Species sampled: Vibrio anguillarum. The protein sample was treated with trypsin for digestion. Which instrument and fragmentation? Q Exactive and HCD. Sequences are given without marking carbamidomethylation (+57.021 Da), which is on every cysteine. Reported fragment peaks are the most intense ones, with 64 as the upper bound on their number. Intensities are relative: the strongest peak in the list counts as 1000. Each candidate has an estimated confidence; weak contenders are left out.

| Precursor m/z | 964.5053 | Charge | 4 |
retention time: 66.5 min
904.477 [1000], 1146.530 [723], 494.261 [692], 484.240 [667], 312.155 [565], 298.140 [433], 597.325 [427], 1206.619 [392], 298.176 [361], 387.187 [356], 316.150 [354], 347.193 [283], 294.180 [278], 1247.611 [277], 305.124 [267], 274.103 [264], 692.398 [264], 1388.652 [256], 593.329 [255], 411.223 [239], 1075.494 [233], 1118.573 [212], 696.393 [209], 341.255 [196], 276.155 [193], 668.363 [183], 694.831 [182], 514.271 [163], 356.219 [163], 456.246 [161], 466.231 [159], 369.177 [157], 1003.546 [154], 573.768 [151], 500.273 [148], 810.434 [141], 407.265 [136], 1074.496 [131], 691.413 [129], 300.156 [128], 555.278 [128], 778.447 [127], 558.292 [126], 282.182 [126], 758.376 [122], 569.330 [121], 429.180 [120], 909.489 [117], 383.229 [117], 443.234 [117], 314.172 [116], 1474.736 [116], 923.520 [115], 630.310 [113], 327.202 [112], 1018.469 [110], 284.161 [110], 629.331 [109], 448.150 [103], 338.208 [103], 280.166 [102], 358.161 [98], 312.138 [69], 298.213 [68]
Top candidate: KLVSDDSSDAGAIEIIAPLSGEIVNIEDVPDVVFAEK
ID confidence: 90%
Elemental formula: C170H276N40O61; Calculated monoisotopic mass: 3853.9725 Da; Matched intensity: 68%; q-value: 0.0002; From protein: PTS system glucose-specific EIIA component (crr, A0A191W2J5); Observed mass: 3853.992 Da
Assigned peaks:
904.477 [1000] y(8), 1146.530 [723] b(12), 494.261 [692] y(4), 484.240 [667] internal PLSGE, 312.155 [565] internal DVP, 298.140 [433] ?, 597.325 [427] internal PLSGEI, 1206.619 [392] ?, 298.176 [361] internal PLS, 387.187 [356] internal LSGE, 316.150 [354] ?, 347.193 [283] y(3), 294.180 [278] ?, 1247.611 [277] y(11), 305.124 [267] ?, 274.103 [264] internal SDA, 692.398 [264] y(6), 1388.652 [256] b(14), 593.329 [255] y(5), 411.223 [239] internal VPDV, 1075.494 [233] b(11), 1118.573 [212] y(10), 696.393 [209] ?, 341.255 [196] b(3), 276.155 [193] y(2), 668.363 [183] ?, 694.831 [182] b(14)(2+), 514.271 [163] ?, 356.219 [163] internal IEI, 456.246 [161] internal EIVN, 466.231 [159] ?, 369.177 [157] ?, 1003.546 [154] y(9), 573.768 [151] b(12)(2+), 500.273 [148] ?, 810.434 [141] ?, 407.265 [136] ?, 1074.496 [131] ?, 691.413 [129] ?, 300.156 [128] internal GEI, 555.278 [128] ?, 778.447 [127] ?, 558.292 [126] internal PDVVF, 282.182 [126] internal IAP, 758.376 [122] ?, 569.330 [121] ?, 429.180 [120] ?, 909.489 [117] ?, 383.229 [117] ?, 443.234 [117] ?, 314.172 [116] internal AIE, 1474.736 [116] y(13), 923.520 [115] ?, 630.310 [113] b(13)(2+), 327.202 [112] internal IVN, 1018.469 [110] b(10), 284.161 [110] ?, 629.331 [109] internal PDVVFA, 448.150 [103] ?, 338.208 [103] internal IEI-18, 280.166 [102] internal PLS-18, 358.161 [98] internal IED, 312.138 [69] ?, 298.213 [68] internal IIA